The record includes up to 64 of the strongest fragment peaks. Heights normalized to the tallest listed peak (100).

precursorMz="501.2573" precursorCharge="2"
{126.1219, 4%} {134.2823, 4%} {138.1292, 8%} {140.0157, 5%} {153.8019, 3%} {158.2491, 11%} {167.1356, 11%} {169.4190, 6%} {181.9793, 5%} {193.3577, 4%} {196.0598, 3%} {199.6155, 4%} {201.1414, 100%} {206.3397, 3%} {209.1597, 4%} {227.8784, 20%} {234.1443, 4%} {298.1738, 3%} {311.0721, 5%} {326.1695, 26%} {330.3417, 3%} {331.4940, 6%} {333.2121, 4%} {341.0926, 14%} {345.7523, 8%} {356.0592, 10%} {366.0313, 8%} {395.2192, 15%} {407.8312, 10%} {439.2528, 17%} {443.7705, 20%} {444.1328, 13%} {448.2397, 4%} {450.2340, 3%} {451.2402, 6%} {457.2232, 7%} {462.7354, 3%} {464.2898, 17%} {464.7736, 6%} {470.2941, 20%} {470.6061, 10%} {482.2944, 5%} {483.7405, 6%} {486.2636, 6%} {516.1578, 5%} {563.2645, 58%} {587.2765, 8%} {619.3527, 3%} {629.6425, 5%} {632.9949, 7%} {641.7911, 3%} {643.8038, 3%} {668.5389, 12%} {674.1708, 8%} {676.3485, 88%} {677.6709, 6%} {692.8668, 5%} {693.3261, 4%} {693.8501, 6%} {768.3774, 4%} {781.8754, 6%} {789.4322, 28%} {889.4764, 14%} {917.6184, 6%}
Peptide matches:
* N(+0.98)PILN(+0.98)DVSK (confident)
Formula: C43H72N10O17 | Matched intensity: 35% | Bonds covered: 6 of 8 | Protein: Lipocalin/cytosolic fatty-acid binding domain-containing protein (101745319, A0A8R2AL07) | Position in protein: 159-167 | Taxon: Bombyx mori | Measured neutral mass: 1000.500 Da | Stretches of unproven order: N1-P2, S8-K9
Ions assigned:
mz,ion
234.1443,y2
333.2121,y3
448.2397,y4
563.2645,y5
676.3485,y6
789.4322,y7
395.2192,y7++
326.1695,b3
439.2528,b4
768.3774,b7
196.0598,b2-NH3
298.1738,a3

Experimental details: The biological material was derived from Bombyx mori. Proteogenomic reannotation of the silkworm genome using about 9.8 million mass spectra pooled from earlier proteomics analyses of many silkworm tissues (silk glands, gonads, head, brain, endocrine glands, hemolymph, fat body, embryo) of domestic silkworm and posterior silk gland of wild silkworm. Spectra were searched to find new genes, splice variants and corrected gene models. The protease used was trypsin. Mass spectrometer used: LTQ Orbitrap.